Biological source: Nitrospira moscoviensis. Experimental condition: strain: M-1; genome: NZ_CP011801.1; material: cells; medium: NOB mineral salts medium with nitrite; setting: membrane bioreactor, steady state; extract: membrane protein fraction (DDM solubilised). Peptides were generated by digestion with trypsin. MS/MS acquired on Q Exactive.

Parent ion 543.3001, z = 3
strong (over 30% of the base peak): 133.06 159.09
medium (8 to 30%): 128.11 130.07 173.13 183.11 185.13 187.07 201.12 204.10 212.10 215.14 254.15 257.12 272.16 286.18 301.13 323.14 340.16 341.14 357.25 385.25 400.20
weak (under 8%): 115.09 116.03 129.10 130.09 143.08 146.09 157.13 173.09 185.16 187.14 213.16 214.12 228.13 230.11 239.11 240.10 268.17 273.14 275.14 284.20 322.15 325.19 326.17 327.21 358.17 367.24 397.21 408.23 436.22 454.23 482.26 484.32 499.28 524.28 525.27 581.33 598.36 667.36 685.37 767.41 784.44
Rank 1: VTALVNWVQQTLAAN, probability 0.99
Elemental formula: C73H118N20O22
Mass error: +3.4 ppm
Share of listed intensity explained: 80%
Protein match: Chymotrypsinogen A (P00766)
Residues: 231-245
Precursor neutral mass: 1626.878 Da
Residues whose order the peaks leave open: V1-T2, V8-L12
Fragment matches: 115.09: internal-AA-CO, 116.03: y1-NH3, 133.06: y1, 143.08: internal-AA, 157.13: internal-AL-CO, 159.09: imm W, 173.09: internal-TA, 173.13: a2, 183.11: b2-H2O, 185.13: internal-AL, 185.16: internal-LV-CO, 187.07: y2-NH3, 187.14: internal-TL-CO, 201.12: b2, 204.10: y2, 212.10: internal-QT-H2O, 213.16: internal-LV, 214.12: internal-VN, 215.14: internal-TL, 228.13: internal-VQ, 230.11: internal-QT, 254.15: b3-H2O, 257.12: y3-H2O, 268.17: internal-TAL-H2O, 272.16: b3, 273.14: internal-NW-CO, 275.14: y3, 284.20: internal-ALV, 286.18: internal-TAL, 301.13: internal-NW, 327.21: internal-LVN, 340.16: internal-QQT-H2O, 357.25: a4, 358.17: internal-QQT, 367.24: b4-H2O, 385.25: b4, 400.20: internal-VNW, 484.32: b5, 581.33: b6-NH3, 598.36: b6, 767.41: b7-NH3, 784.44: b7